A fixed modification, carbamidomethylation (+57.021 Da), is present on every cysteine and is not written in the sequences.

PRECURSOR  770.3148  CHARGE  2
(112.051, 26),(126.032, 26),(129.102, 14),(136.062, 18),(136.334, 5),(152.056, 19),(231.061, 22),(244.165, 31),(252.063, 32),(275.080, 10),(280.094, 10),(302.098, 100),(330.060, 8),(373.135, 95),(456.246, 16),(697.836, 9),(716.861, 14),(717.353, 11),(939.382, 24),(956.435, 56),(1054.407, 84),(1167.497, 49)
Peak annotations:
mz,ion
302.098,b3+
373.135,b4+
1054.407,y9+
956.435,y9-H3PO4+
1167.497,y10+
244.165,y2+
939.382,y8+
231.061,b2+
456.246,y4+
129.102,y1-H2O+
Call: DDAAIDSTQS(ph)PDPK, 0.90; else DDAAIDS(ph)TQSPDPK, 0.05
Elemental formula: C59H95N16O30P
Theoretical neutral mass: 1538.6138 Da
Backbone bonds with an ion: 7 of 13
Stretches of unproven order: S7-S10, P11-D12, P13-K14

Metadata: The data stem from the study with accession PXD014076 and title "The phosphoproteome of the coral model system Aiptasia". Organism of origin: Exaiptasia diaphana. Conditions of this sample: material: whole anemones; extract: TiO2 phosphopeptide enrichment after high pH fractionation. Digestion was done with trypsin. The peak lists were processed by MaxQuant, which moves fragments of known charge to their 1+ m/z.